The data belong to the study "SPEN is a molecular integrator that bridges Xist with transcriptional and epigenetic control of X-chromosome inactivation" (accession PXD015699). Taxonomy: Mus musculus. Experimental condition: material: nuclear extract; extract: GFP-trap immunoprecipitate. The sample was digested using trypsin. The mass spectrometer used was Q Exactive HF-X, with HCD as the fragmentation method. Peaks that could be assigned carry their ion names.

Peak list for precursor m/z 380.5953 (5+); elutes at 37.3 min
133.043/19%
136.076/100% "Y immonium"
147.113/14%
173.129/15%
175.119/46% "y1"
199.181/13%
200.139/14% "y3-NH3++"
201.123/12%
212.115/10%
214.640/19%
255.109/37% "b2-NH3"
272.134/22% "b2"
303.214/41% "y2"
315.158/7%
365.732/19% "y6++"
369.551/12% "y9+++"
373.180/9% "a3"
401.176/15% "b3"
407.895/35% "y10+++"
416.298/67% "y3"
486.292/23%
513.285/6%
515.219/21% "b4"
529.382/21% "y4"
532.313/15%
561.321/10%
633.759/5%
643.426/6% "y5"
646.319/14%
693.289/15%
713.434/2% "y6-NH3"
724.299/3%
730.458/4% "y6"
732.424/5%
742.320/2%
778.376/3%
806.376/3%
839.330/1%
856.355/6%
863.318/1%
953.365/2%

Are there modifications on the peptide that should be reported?
Nope.

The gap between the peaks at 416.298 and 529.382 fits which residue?
gap=113.084; residue=leucine or isoleucine (L/I); residue mass=113.084

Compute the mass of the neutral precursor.
Take the m/z, subtract 1.00728, multiply what remains by 5, and you get 1897.940 Da.

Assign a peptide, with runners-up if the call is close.
DRENYDRGYSNLLKR
Probability correct: 99%

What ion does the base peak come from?
Peak m/z 136.076 -> Y immonium: the immonium ion of tyrosine.

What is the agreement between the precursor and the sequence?
The expected m/z is 380.5952, making the error +0.3 ppm.

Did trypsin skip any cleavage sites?
It contains 3, located after R2, R7 and K14.